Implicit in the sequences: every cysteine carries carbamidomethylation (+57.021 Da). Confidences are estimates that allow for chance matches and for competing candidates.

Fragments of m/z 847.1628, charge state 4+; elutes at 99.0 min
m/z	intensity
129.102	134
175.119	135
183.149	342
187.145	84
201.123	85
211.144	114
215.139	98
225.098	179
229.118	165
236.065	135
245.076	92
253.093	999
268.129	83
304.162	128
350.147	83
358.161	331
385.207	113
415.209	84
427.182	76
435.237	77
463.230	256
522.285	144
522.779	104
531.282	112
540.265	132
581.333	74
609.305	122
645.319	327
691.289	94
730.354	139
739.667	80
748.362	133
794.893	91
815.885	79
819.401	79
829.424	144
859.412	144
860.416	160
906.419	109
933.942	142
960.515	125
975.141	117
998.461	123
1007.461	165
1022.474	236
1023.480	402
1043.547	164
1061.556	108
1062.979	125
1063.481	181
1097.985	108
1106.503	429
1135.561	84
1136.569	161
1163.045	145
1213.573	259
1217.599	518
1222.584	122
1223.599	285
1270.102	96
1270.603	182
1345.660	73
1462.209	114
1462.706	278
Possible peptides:
* DHPIPSTVITISEEYDDKQPLTSKEEEER [99%]
Mods: none
Molecular formula: C145H229N37O56
Calculated monoisotopic mass: 3384.6209 Da
Share of listed intensity explained: 68%
Cleavages seen: 19 of 28
From protein: Sodium/calcium exchanger 1 (Slc8a1, P70414)
Observed mass: 3384.622 Da
Residues the ladder does not order: D1-H2, P5-T7, Y15-D16, D17-K18, P20-L21, S23-K24
Fragment matches: 175.119 y1, 304.162 y2, 691.289 y5, 906.419 y7, 1007.461 y8, 1217.599 y10, 609.305 y10^2, 1345.660 y11, 794.893 y13^2, 933.942 y15^2, 998.461 y16^2, 1062.979 y17^2, 1106.503 y18^2, 1163.045 y19^2, 1213.573 y20^2, 1270.102 y21^2, 1462.209 y25^2, 975.141 y25^3, 253.093 b2, 350.147 b3, 463.230 b4, 748.362 b7, 960.515 b9, 1061.556 b10, 531.282 b10^2, 1097.985 y18-NH3^2, 730.354 b7-H2O, 829.424 b8-H2O, 415.209 b8-H2O^2, 1043.547 b10-H2O, 522.285 b10-H2O^2, 225.098 a2, 435.237 a4, 183.149 int PI-CO, 187.145 int IT-CO, 201.123 int TV, 211.144 int PI, 215.139 int IT, 385.207 int PSTV, 1063.481 y17^2+i, 1270.603 y21^2+i, 1462.706 y25^2+i

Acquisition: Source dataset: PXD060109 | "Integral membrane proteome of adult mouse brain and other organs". The sample derives from Mus musculus. Conditions of this sample: genotype: wild type; material: heart; extract: integral membrane fraction (carbonate-extracted); time: adult. Enzymatic digestion was performed using trypsin.